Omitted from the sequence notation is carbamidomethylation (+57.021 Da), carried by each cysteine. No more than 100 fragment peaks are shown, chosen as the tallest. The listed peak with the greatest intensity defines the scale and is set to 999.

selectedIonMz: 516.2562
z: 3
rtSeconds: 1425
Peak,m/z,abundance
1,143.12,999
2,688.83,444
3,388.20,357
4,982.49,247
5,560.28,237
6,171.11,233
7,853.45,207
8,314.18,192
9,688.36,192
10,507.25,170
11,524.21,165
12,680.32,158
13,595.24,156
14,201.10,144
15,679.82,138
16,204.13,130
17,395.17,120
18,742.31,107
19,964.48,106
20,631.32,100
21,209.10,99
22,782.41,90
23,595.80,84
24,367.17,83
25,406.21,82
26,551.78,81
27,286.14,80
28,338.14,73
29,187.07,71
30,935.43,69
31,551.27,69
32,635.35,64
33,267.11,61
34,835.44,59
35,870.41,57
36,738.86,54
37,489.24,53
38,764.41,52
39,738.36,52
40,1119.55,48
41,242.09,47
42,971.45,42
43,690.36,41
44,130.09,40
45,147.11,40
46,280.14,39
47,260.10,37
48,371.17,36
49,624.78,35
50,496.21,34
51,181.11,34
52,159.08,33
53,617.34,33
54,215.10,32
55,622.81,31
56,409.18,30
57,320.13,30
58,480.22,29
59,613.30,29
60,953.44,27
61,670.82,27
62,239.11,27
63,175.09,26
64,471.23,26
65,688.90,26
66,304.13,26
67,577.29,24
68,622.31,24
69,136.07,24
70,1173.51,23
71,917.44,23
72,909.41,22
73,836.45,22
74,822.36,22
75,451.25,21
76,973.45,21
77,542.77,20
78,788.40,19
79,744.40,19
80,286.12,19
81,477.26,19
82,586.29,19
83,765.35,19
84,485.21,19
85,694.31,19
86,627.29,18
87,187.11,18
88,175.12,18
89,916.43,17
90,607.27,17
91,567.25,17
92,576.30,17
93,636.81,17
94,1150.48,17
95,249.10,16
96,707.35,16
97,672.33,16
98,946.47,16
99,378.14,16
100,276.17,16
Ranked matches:
1. AVDAAHEAFKTW[Oxidation]GK	good
Modified residues: oxidation on W12 | Formula: C70H103N19O21 | Theoretical neutral mass: 1545.7576 Da | Protein match: Aldehyde dehydrogenase (Fjoh_2967, A5FFM7) | Protein positions: 56-69 | Organism: Flavobacterium johnsoniae | Stretches of unproven order: none
What each peak is: 147.11: y1+, 204.13: y2+, 406.21: y3+, 507.25: y4+, 635.35: y5+, 782.41: y6+, 853.45: y7+, 982.49: y8+, 1119.55: y9+, 560.28: y9++, 595.80: y10++, 631.32: y11++, 688.83: y12++, 738.36: y13++, 171.11: b2+, 286.14: b3+, 694.31: b7+, 765.35: b8+, 130.09: y1-NH3+, 187.11: y2-NH3+, 388.20: y3-H2O+, 489.24: y4-H2O+, 617.34: y5-H2O+, 764.41: y6-H2O+, 835.44: y7-H2O+, 964.48: y8-H2O+, 551.27: y9-H2O++, 622.31: y11-H2O++, 679.82: y12-H2O++, 143.12: a2+, 159.08: internal-DA-CO, 181.11: internal-AH-CO, 187.07: internal-DA, 209.10: internal-AH, 215.10: internal-VD, 239.11: internal-HE-CO, 249.10: internal-HE-H2O, 260.10: internal-W[Oxidation]G, 267.11: internal-HE, 276.17: internal-FK, 280.14: internal-AAH, 304.13: internal-TW[Oxidation], 320.13: internal-AHE-H2O, 338.14: internal-AHE, 395.17: internal-DAAH, 409.18: internal-AAHE, 485.21: internal-HEAF, 551.78: y9-H2O++ iso1, 622.81: y11-H2O++ iso1, 680.32: y12-H2O++ iso1, 738.86: y13++ iso1

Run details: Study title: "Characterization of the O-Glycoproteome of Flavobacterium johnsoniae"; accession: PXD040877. Source species: Flavobacterium johnsoniae UW101. Recorded for this sample: strain: UW101; material: soluble fraction; extract: SDS-PAGE gel bands, trypsin digest. The enzyme used for digestion was trypsin. Run on Orbitrap Fusion Lumos.